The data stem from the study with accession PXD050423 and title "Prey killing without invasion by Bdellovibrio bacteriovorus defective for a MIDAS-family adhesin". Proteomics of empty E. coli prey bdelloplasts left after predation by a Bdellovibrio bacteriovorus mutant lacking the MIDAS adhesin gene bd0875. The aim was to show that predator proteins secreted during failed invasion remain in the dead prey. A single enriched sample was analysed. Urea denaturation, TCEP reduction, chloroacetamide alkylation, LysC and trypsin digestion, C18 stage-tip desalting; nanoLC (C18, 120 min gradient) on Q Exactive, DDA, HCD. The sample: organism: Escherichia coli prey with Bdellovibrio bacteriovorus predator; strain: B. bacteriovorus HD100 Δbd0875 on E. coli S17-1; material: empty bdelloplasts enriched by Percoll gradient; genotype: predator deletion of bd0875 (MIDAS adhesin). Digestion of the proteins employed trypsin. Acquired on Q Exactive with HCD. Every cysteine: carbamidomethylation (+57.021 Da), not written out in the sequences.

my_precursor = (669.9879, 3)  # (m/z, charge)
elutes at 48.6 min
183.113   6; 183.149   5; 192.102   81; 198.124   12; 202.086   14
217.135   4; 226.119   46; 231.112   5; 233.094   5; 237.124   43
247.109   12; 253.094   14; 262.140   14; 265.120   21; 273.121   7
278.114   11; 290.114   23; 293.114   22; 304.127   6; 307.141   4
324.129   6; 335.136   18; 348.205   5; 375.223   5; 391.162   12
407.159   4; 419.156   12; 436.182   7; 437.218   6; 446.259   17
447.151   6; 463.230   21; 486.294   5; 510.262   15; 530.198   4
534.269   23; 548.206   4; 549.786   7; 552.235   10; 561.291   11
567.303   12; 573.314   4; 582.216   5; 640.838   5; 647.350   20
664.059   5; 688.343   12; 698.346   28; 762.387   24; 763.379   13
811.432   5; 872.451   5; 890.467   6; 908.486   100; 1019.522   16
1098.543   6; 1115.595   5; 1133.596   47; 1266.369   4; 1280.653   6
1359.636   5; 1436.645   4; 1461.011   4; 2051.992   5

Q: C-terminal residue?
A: Residue: lysine (K).

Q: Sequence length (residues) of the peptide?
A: Residues: 17.

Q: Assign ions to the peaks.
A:
198.124 → internal-PQ-CO
226.119 → internal-PQ
237.124 → a2
247.109 → b2-H2O
253.094 → internal-HD
262.140 → y2
265.120 → b2
273.121 → internal-TGN
278.114 → internal-NY
293.114 → internal-YE
304.127 → b3-H2O
324.129 → internal-HDA
335.136 → internal-GNY
348.205 → internal-PLH
375.223 → y3
407.159 → internal-NYE
419.156 → b4-NH3
436.182 → b4
437.218 → internal-LHDA
446.259 → y4
463.230 → internal-PLHD
510.262 → y9-NH3^2+
534.269 → internal-PLHDA
561.291 → y5
567.303 → y10^2+
573.314 → internal-PQPLH
582.216 → b5-NH3
640.838 → y11^2+
647.350 → internal-PLHDAL
688.343 → internal-PQPLHD
698.346 → y6
811.432 → y7
890.467 → y8-H2O
908.486 → y8
1019.522 → y9-NH3
1115.595 → y10-H2O
1133.596 → y10
1280.653 → y11

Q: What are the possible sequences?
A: YTGNYEFPQPLHDALDK
Confidence: 99%

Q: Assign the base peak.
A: You are looking at y8 at m/z 908.486, which corresponds to the last 8 residues (PLHDALDK), charge 1+.

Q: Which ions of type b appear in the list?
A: b2 and b4.

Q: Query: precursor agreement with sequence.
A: Computed m/z 669.9864, giving +2.2 ppm error.

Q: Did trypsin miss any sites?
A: No missed sites.